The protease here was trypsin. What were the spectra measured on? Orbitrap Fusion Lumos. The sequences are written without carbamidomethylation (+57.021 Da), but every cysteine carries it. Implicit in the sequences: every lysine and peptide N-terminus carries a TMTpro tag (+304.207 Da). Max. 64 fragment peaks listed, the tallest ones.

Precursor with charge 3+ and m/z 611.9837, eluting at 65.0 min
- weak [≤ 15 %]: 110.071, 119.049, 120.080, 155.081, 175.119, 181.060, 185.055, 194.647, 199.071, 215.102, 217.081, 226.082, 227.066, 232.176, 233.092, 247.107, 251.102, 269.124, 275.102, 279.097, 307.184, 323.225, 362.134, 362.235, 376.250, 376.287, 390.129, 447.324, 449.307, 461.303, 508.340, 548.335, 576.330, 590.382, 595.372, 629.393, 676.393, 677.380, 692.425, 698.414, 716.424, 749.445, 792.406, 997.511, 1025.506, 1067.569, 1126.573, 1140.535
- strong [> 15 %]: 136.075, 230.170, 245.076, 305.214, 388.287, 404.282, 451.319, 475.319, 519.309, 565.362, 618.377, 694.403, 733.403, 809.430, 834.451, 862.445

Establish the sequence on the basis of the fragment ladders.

The uncharged mass of the precursor at m/z 611.9837 (3+) is 1832.929 Da.

y ions: C-terminus first, starting mass water plus a proton (19.018):
y1 451.319: +432.301 = K(+304.21)
y2 565.362: +114.043 = N
y3 694.403: +129.041 = E
y4 809.430: +115.027 = D
From the last y ion to the intact peptide (MH+): 1024.51 = an unread stretch

The b series is read from the N-terminus and starts from a proton (1.007):
b1 404.282: +403.275 = V with the terminal +304.21
b2 519.309: +115.027 = D
b3 618.377: +99.068 = V
b4 733.403: +115.026 = D
b5 862.445: +129.042 = E
b6 1025.506: +163.061 = Y
b7 1140.535: +115.029 = D
From the last b ion to the whole peptide (MH+ - H2O): 675.39 = an unread stretch

The assignment is VDVDEYDENK, and calculation gives its mass as 1832.929 Da.

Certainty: near certain, 99%
Labelled peaks: 451.32 [y1], 565.36 [y2], 694.40 [y3], 809.43 [y4], 404.28 [b1], 519.31 [b2], 618.38 [b3], 733.40 [b4], 862.45 [b5], 1025.51 [b6], 1140.54 [b7], 548.34 [y2-NH3], 676.39 [y3-H2O], 677.38 [y3-NH3], 792.41 [y4-NH3], 376.29 [a1], 590.38 [a3], 834.45 [a5], 997.51 [a6], 215.10 [internal DV], 217.08 [internal DE-CO], 227.07 [internal DE-H2O], 245.08 [internal DE], 251.10 [internal YD-CO], 279.10 [internal YD], 136.08 [immonium Y], 305.21 [cleaved tag]
Apparently also in the isolation window: GLPGSPGNVGPSGK, 3+, precursor 611.36. Ions: 475.32 [b2], 508.34 [y2], 595.37 [y3], 629.39 [b4], 692.43 [y4], 716.42 [b5], 749.45 [y5]